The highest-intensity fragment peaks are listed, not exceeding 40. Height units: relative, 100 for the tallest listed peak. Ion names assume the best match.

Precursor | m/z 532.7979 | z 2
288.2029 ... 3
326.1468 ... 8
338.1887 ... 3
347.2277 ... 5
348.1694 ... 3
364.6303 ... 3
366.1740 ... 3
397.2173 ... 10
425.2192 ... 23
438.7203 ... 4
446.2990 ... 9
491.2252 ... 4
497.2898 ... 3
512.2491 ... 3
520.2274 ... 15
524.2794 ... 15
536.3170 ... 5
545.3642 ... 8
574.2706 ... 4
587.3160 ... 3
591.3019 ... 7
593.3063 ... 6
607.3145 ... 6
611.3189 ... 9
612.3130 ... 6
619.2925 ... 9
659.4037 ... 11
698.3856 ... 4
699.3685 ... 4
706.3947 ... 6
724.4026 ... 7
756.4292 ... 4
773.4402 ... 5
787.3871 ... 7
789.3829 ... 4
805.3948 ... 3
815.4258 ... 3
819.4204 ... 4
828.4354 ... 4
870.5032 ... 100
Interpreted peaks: 347.2277 y3 +SIK, 446.2990 y4 +V, 545.3642 y5 +V, 659.4037 y6 +N, 773.4402 y7 +N, 870.5032 y8 +P, 520.2274 b5, 619.2925 b6 +V, 805.3948 b8 +VS, 756.4292 y7-NH3, 787.3871 b8-H2O, 591.3019 a6, 524.2794 p-NH3^2, 326.1468 internal PNN
Leading candidate: GHPNNVVSIK
Chance of being right: 99%
Modified residues: none; Precursor mass error: +3.6 ppm; Intensity explained: 60%; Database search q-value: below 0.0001; Species: Homo sapiens; Stretches of unproven order: G1-H2, I9-K10

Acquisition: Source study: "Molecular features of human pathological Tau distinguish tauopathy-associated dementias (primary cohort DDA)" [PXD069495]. This sample is of Homo sapiens origin. The sample: material: cerebral cortex; clinical group: chronic traumatic encephalopathy; extract: sarkosyl-insoluble fraction. Digest: trypsin. The instrument was timsTOF Pro.